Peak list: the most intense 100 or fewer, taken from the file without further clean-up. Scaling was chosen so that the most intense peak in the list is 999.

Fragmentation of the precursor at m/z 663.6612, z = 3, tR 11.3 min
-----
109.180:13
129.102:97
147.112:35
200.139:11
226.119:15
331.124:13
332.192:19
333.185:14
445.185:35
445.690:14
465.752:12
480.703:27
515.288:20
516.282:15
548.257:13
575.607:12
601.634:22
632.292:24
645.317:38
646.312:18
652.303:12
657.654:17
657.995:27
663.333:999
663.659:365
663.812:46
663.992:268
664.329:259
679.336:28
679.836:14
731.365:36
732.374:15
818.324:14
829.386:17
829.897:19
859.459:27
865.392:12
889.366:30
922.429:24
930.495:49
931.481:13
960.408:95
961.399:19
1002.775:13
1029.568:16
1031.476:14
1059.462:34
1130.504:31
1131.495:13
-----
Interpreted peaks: 147.112 (y1); 332.192 (y3); 632.292 (y6); 731.365 (y7); 859.459 (y8); 930.495 (y9); 465.752 (y9^2); 1029.568 (y10); 515.288 (y10^2); 601.634 (y18^3); 818.324 (b8); 889.366 (b9); 445.185 (b9^2); 960.408 (b10); 480.703 (b10^2); 1059.462 (b11); 1130.504 (b12); 679.336 (b14^2); 829.386 (b17^2); 129.102 (y1-H2O); 1031.476 (a11); 657.654 (parent-H2O^3); 663.659 (parent^3); 200.139 (int(AK)); 445.690 (b9^2 isotope); 663.992 (parent^3 isotope); 664.329 (parent^3 2nd isotope); 679.836 (b14^2 isotope); 732.374 (y7 isotope)
Possible peptides: {"ADRDSSEGAAVAKVNADANK": 0.90}
Modified residues: none; Elemental formula: C79H133N27O33; Monoisotopic mass: 1987.9559 Da; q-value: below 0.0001; Precursor neutral mass: 1987.962 Da; Residues whose order the peaks leave open: A1-D2, R3-G8, N15-D17, A18-N19

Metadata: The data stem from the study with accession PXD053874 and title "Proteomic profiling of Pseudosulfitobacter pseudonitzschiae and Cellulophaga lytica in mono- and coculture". Species in the dataset: Cellulophaga lytica and Pseudosulfitobacter pseudonitzschiae. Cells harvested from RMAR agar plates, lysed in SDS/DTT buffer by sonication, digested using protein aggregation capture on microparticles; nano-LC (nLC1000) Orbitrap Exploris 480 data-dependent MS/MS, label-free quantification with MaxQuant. The sample: material: cells from agar colonies; medium: RMAR agar (1.2% agar). For digestion, trypsin was used. The fragmentation method was HCD, and the measurements were made on Orbitrap Exploris 480.